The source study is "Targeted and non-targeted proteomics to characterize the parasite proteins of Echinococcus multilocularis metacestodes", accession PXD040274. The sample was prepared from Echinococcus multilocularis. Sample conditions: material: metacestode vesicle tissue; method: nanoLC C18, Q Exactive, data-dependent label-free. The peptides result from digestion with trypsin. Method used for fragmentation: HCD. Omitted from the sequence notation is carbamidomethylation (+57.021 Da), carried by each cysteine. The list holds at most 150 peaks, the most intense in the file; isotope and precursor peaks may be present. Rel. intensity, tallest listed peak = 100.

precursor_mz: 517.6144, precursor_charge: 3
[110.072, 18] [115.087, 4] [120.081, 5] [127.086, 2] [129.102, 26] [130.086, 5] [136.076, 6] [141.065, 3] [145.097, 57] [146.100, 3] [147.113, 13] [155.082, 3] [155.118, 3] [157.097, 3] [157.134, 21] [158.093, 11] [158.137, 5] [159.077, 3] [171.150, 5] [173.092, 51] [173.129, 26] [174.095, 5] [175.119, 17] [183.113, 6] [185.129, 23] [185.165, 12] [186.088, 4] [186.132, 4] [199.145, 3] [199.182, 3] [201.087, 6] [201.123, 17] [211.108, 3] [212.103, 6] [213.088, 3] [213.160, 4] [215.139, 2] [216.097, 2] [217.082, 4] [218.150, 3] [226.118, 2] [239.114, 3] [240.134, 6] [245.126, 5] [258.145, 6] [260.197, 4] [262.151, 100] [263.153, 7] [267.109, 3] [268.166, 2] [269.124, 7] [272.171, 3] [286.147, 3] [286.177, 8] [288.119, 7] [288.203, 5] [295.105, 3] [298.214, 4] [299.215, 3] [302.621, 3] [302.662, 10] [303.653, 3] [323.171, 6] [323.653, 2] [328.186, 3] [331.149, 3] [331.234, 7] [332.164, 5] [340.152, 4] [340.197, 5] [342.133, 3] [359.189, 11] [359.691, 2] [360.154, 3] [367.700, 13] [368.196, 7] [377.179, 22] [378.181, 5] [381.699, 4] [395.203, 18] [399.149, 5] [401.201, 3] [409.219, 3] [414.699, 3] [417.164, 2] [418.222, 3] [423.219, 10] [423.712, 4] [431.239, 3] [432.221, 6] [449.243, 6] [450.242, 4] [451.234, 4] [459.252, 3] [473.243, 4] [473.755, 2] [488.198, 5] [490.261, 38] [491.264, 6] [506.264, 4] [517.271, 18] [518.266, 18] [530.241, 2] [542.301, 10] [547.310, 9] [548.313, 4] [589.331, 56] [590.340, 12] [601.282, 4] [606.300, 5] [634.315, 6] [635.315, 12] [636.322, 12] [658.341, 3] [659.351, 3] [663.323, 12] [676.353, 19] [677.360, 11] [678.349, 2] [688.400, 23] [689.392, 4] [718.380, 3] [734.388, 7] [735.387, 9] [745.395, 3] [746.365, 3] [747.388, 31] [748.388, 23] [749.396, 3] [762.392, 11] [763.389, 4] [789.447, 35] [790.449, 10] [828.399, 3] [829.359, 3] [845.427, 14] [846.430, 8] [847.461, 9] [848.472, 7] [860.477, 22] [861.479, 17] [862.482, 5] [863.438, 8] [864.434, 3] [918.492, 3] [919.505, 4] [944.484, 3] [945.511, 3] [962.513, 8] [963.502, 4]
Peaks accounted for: y1 (175.119), y2 (262.151), y3 (377.179), y4 (490.261), y5 (589.331), y6 (688.400), y7 (789.447), b2 (258.145), b3 (395.203), b5 (606.300), b5 2+ (303.653), b6 (663.323), b6 2+ (332.164), b7 (762.392), b7 2+ (381.699), b8 (863.438), b8 2+ (432.221), b9 (962.513), y1-NH3 (158.093), y2-NH3 (245.126), y3-NH3 (360.154), b2-H2O (240.134), b6-NH3 2+ (323.653), b8-H2O (845.427), b8-H2O 2+ (423.219), b8-NH3 2+ (423.712), internal GV-CO (129.102), internal GV (157.097), internal VV-CO (171.150), internal VT-CO (173.129), internal VT-H2O (183.113), internal VL-CO (185.165), internal VV (199.145), internal VT (201.123), internal PN (212.103), internal VL (213.160), internal EH-CO (239.114), internal EH (267.109), internal PNG (269.124), internal VLD (328.186), internal PNGV (368.196), imm H (110.072), y2 13C (263.153), y3 13C (378.181), y4 13C (491.264), y5 13C (590.340), b7 13C (763.389), y7 13C (790.449), b8-H2O 13C (846.430), b8 13C (864.434)
First choice: KEHPNGVTVVLDSR (prob. 0.99)
Precursor error: +0.1 ppm
Intensity explained: 47%
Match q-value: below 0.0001
Source protein: Synaptic vesicle membrane protein VAT 1 (EmuJ_000935200, A0A068YH49)
Location: 260-273
Species: Echinococcus multilocularis
Observed mass: 1549.821 Da
Stretches of unproven order: K1-E2, P4-N5